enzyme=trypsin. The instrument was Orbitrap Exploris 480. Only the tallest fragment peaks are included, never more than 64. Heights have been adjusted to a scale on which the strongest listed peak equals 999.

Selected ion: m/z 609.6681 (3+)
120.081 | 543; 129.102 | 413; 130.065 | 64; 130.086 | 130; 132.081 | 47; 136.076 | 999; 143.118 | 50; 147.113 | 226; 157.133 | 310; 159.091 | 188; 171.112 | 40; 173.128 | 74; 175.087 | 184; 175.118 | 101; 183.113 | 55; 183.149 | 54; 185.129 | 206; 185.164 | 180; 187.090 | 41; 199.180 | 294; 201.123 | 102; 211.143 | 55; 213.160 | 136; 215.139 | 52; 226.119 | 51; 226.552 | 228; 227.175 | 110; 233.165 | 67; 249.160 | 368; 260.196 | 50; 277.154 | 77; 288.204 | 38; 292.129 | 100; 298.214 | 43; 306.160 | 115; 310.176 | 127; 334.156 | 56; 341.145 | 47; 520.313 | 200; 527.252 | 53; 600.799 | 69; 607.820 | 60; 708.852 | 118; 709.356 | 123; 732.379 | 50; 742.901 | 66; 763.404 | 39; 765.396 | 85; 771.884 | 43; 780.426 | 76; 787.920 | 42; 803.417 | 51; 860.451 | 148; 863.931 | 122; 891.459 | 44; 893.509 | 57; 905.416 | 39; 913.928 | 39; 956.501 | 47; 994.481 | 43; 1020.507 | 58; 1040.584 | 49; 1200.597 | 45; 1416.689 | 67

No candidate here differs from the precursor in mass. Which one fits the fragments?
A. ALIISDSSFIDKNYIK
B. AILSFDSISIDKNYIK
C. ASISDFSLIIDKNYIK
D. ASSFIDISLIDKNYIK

A

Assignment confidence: high
Assigned peaks: {"136.076": "imm Y", "120.081": "imm F", "129.102": "y1-H2O", "157.133": "a2", "147.113": "y1", "185.129": "b2", "130.086": "y1-NH3", "709.356": "y12^2+ isotope", "708.852": "y12^2+", "765.396": "y13^2+", "780.426": "y6", "1416.689": "y12", "607.820": "y10^2+", "893.509": "y7", "260.196": "y2", "1040.584": "y8", "298.214": "b3", "763.404": "y6-NH3"}